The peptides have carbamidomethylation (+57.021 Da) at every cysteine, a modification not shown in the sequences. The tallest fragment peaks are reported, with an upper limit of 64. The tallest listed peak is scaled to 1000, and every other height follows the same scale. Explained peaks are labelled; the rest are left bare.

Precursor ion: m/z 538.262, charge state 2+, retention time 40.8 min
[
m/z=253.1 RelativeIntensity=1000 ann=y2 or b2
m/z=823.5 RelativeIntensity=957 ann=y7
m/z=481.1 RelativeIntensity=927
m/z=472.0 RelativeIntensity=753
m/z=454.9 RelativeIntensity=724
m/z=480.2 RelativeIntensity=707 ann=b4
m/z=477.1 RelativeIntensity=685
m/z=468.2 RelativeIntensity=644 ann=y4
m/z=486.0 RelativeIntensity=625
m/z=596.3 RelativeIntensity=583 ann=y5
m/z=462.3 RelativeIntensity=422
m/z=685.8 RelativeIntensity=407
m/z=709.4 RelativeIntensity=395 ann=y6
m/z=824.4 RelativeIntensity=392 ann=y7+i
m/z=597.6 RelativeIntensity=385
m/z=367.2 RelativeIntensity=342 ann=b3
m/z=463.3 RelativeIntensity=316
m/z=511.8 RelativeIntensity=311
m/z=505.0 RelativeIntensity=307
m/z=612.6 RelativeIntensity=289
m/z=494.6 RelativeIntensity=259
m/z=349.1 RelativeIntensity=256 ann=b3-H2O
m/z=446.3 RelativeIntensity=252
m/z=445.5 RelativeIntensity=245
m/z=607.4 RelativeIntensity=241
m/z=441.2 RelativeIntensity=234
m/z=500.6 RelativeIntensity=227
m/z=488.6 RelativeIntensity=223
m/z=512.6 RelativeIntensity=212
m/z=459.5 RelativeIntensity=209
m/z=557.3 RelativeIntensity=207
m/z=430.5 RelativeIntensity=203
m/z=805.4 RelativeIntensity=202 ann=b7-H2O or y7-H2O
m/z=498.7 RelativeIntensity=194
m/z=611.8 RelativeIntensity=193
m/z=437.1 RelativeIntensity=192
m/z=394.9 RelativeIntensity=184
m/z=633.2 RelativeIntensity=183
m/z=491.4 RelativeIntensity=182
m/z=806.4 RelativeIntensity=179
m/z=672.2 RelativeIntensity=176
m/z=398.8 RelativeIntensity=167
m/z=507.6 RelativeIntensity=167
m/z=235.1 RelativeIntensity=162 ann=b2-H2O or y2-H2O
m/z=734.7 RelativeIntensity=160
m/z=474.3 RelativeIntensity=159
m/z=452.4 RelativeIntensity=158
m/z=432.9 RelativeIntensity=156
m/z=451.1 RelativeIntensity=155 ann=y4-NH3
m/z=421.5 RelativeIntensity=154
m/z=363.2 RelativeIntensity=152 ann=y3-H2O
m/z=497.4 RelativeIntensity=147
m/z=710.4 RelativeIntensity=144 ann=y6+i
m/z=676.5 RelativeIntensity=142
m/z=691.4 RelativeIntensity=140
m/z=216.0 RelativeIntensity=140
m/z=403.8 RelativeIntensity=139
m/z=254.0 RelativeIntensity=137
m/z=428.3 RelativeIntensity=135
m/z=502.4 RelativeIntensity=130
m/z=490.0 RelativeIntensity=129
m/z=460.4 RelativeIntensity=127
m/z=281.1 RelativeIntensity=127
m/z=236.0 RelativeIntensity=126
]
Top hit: DHNIKSQFS
Certainty: firm
Lower-ranked matches: none found
Calculated mass: 1074.5094 Da; Bonds covered: 4 of 8; Neutral mass: 1074.509 Da; Order not fixed by the main ion series: D1-H2, S6-S9

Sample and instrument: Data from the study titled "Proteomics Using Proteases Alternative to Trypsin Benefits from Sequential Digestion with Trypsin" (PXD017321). The specimen is from Schizosaccharomyces pombe OY26. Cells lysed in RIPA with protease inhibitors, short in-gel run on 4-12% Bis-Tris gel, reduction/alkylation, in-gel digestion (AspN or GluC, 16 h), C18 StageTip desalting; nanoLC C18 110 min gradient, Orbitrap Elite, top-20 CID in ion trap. Proteins were cut into peptides with Asp-N. How were the spectra acquired? On LTQ Orbitrap Elite, using CID. Fragments were measured at unit resolution, so match them within 0.5 m/z.